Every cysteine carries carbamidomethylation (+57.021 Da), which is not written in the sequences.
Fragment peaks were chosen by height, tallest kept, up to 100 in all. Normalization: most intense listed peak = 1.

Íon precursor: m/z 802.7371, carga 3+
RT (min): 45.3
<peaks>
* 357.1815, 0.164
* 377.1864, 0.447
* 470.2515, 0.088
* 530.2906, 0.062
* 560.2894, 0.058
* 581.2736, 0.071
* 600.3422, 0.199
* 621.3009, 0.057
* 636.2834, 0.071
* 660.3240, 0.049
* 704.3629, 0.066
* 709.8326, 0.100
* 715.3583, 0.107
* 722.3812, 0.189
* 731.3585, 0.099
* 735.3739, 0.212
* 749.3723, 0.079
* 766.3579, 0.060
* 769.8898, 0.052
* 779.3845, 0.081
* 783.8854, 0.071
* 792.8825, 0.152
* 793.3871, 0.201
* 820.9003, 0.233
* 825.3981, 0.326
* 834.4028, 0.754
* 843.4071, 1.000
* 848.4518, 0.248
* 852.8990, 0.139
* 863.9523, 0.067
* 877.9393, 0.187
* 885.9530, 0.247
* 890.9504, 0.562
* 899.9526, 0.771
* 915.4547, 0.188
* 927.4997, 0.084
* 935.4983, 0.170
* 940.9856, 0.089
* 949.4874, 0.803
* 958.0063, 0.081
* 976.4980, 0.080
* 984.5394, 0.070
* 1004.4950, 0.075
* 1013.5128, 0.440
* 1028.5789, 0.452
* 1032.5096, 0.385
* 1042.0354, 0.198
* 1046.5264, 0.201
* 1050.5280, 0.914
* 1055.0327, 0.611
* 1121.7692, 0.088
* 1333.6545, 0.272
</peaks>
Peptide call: ENLLQHLSDPWHNTIVQTFN
Confidence in the match: 0.99
PTMs: none | Formula: C108H160N30O33 | Precursor error: +5.4 ppm | Intensity explained: 65% | Cleavages seen: 11 of 19 | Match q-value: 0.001
Peak labels:
357.1815 b3
735.3739 b6
848.4518 b7
935.4983 b8
1050.5280 b9
1333.6545 b11
792.8825 b13++
843.4071 b14++
899.9526 b15++
949.4874 b16++
1013.5128 b17++
704.3629 y6-NH3
621.3009 y10-H2O++
1032.5096 b9-H2O
783.8854 b13-H2O++
834.4028 b14-H2O++
890.9504 b15-H2O++
940.9856 b16-NH3++
1004.4950 b17-H2O++
1055.0327 b18-H2O++
749.3723 int. PWHNTI
793.3871 b13++ M+1

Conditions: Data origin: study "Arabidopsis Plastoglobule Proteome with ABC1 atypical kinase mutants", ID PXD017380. Sample origin: Arabidopsis thaliana. The sample: strain: Col-0; time: 2.5 weeks growth; medium: soil, 16 hour photoperiod. Protease used: trypsin. The instrument was Q Exactive.